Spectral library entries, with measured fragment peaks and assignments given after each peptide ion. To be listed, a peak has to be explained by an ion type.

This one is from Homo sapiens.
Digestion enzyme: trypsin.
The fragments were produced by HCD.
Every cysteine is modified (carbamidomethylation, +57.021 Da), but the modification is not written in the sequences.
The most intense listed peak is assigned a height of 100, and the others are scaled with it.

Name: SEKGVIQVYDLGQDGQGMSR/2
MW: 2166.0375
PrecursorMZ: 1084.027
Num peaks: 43
175.119 15 y1
189.087 4 a2
217.081 8 b2
242.149 7 internal IQ
262.151 9 y2
270.180 4 internal GVI
285.192 11 internal KGV
327.165 8 b3-H2O
345.176 12 b3
384.185 15 b4-H2O
398.278 18 internal KGVI
402.196 37 b4
450.213 13 y4
473.271 36 a5
483.255 5 b5-H2O
501.265 73 b5
586.357 14 a6
596.338 8 b6-H2O
614.351 54 b6
635.291 94 y6
724.394 5 b7-H2O
742.413 18 b7
750.323 17 y7
823.455 4 b8-H2O
841.474 31 b8
878.378 12 y8
935.396 64 y9
975.986 37 y18^2+
1004.545 5 b9
1048.479 68 y10
1075.011 11 p-H2O^2+
1075.515 24 p-NH3^2+
1119.569 20 b10
1163.508 40 y11
1232.651 8 b11
1326.569 100 y12
1425.638 53 y13
1535.685 5 y14-H2O
1536.667 28 y14-NH3
1553.695 59 y14
1666.785 57 y15
1765.858 7 y16
1822.864 21 y17
Confidence: almost certain

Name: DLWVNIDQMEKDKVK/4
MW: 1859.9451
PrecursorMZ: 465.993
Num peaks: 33
104.053 6 immonium M
129.103 25 y1-H2O
130.086 8 y1-NH3
147.113 18 y1
159.092 78 immonium W
201.123 100 a2
214.119 9 internal VN
229.118 17 b2
244.093 10 internal DQ
246.182 9 y2
258.161 24 internal WV-CO
286.158 7 internal WV
374.280 7 y3
415.197 18 b3
439.252 7 y7^2+
489.307 6 y4
494.270 14 y8-H2O^2+
494.759 20 y8-NH3^2+
503.271 15 y8^2+
514.267 6 b4
539.275 13 b13^3+
551.783 9 y9-H2O^2+
552.282 10 y9-NH3^2+
560.787 50 y9^2+
617.327 25 y10^2+
665.844 18 y11-NH3^2+
674.350 35 y11^2+
714.885 6 y12-H2O^2+
715.383 10 y12-NH3^2+
723.887 14 y12^2+
746.447 11 y6
877.476 14 y7
1120.578 9 y9
Confidence: almost certain

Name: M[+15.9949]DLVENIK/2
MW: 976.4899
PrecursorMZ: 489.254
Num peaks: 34
129.103 13 y1-H2O
130.087 12 y1-NH3
147.113 24 y1
185.165 3 internal LV-CO
199.072 18 b2-CH4SO
201.124 3 internal DL-CO
213.160 3 internal LV
226.083 4 internal EN-H2O
229.119 8 internal DL
235.076 3 a2
244.094 10 internal EN
245.060 7 b2-H2O
260.198 12 y2
263.070 52 b2
312.157 22 b3-CH4SO
343.162 20 internal VEN
348.160 4 a3
357.176 3 internal ENI
357.215 7 y3-NH3
358.145 3 b3-H2O
374.241 24 y3
376.155 45 b3
411.224 6 b4-CH4SO
456.247 9 internal LVEN
457.255 72 p-CH4SO^2+
475.222 3 b4
480.249 3 p-H2O^2+
480.742 21 p-NH3^2+
485.274 19 y4-H2O
503.284 63 y4
602.353 100 y5
654.309 5 b6-CH4SO
715.437 44 y6
830.463 24 y7
Confidence: almost certain